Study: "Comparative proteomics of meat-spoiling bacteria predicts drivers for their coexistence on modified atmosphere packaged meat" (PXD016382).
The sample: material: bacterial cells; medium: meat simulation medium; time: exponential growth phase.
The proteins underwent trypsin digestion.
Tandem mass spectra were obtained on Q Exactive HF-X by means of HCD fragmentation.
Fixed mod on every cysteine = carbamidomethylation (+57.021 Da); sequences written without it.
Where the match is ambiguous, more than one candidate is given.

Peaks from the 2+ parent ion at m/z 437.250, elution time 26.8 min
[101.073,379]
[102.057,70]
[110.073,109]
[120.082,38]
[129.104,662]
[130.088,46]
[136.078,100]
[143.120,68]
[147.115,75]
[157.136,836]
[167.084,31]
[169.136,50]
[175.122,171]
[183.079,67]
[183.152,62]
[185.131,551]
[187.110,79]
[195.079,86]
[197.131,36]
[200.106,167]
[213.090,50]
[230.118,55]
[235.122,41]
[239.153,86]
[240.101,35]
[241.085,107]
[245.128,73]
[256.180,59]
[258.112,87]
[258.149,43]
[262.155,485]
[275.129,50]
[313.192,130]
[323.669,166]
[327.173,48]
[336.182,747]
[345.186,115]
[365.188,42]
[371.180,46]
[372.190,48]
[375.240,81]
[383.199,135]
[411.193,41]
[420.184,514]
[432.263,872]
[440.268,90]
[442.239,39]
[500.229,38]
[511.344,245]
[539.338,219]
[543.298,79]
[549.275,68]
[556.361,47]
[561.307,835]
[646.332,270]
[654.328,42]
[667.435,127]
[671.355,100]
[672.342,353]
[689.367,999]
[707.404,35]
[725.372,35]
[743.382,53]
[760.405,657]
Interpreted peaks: y1 = 175.122, y2 = 262.155, y3 = 375.240, y4 = 432.263, y5 = 561.307, y6 = 689.367, y6²⁺ = 345.186, y7 = 760.405, b2 = 185.131, b3 = 313.192, b4 = 442.239, y2-NH3 = 245.128, y5-H2O = 543.298, y6-H2O = 671.355, y6-NH3 = 672.342, y6-H2O²⁺ = 336.182, y7-NH3 = 743.382, y7-NH3²⁺ = 372.190, a2 = 157.136, int. AQ = 200.106, int. QE-CO = 230.118, int. QE-H2O = 240.101, int. QE = 258.112, int. GIS = 258.149, immonium Q = 101.073, immonium E = 102.057
What it could be:
1. LAQEGISR (confident, 99%)
PTMs: none
Molecular formula: C36H64N12O13
Monoisotopic mass: 872.4716 Da
Backbone bonds with an ion: 7 of 7
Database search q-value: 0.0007
Protein: Valine--tRNA ligase (valS, A0AAW9KDL0)
Residues: 100-107
Precursor neutral mass: 872.485 Da